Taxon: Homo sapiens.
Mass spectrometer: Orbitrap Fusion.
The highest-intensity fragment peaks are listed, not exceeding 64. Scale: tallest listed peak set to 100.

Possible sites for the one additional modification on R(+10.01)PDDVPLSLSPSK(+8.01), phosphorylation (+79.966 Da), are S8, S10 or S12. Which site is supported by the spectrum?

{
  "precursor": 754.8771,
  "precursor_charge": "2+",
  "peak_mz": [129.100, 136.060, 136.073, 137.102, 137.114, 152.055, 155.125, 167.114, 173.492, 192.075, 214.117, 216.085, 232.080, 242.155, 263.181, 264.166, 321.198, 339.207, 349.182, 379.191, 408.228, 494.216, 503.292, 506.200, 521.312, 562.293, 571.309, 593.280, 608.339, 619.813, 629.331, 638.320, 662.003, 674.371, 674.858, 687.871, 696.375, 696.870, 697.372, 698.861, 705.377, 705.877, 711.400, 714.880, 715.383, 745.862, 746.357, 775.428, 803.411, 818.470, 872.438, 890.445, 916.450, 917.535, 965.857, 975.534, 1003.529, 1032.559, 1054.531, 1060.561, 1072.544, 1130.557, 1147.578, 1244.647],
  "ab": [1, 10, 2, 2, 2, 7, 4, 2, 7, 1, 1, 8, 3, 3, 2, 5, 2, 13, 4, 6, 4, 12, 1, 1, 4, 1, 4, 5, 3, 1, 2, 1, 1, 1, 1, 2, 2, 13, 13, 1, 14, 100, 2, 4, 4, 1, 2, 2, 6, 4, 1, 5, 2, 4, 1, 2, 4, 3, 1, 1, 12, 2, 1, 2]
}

Agreement with y4+ at 506.200, b8+ at 890.445 and b9+ at 1003.529 is found for S10 but not for S8. Supporting ion data: y2+ at 242.155 and y3+ at 339.207. Fit: S10, not S12. The peptide is R(+10.01)PDDVPLSLS(+79.97)PSK(+8.01); the site is S10.

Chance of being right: 0.99
Ions assigned: y1+ 155.125 | y2+ 242.155 | y3+ 339.207 | y4+ 506.200 | y8+ 916.450 | b2+ 264.166 | b3+ 379.191 | b4+ 494.216 | b5+ 593.280 | b7+ 803.411 | b8+ 890.445 | b9+ 1003.529 | y1-H2O+ 137.114 | y3-H2O+ 321.198 | y4-H3PO4+ 408.228 | y5-H3PO4+ 521.312 | y6-H3PO4+ 608.339 | y8-H3PO4+ 818.470 | y9-H3PO4+ 917.535 | y10-H3PO4+ 1032.559 | y11-H3PO4+ 1147.578 | y12-H3PO4+ 1244.647 | b8-H2O+ 872.438 | b10-H3PO4+ 1072.544 | a7+ 775.428 | a9+ 975.534 | prec-H3PO4++ 705.877 | prec-H2O++ 745.862 | prec-NH3++ 746.357